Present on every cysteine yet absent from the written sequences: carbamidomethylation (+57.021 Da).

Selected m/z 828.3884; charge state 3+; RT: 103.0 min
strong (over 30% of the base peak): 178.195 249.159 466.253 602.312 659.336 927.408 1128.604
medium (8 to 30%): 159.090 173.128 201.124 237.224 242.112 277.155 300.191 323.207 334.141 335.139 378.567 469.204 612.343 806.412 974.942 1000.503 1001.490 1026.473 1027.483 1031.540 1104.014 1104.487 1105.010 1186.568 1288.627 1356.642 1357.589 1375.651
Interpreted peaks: y6 659.336 | y7 806.412 | y9 1031.540 | y10 1128.604 | y11 1288.627 | y12 1375.651 | y19^2+ 1104.014 | b2 277.155 | b19^2+ 1104.487 | a2 249.159 | int PPK 323.207 | int AFD 334.141
Likeliest peptide: IYSTAFDYFSCPPKFPTQGEK, 90%
PTMs: only the fixed ones
Formula: C116H163N25O34S
Theoretical neutral mass: 2482.1515 Da
Explained intensity: 41%
Bonds covered: 8 of 20
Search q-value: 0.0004
Looks chimeric with: SIVTDLVSQMDPHGR (2+), giving b2 201.124 | b3 300.191 | y4 466.253 | y8 927.408 | y9 1026.473

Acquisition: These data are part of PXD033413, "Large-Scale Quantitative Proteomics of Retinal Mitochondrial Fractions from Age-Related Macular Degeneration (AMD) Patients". Taxon: Homo sapiens. The sample: material: retinal pigment epithelium, organelle-enriched fraction; clinical group: no AMD (Minnesota Grading System stage 1). Protease used: trypsin. The experiment used Orbitrap Fusion Lumos as its mass spectrometer.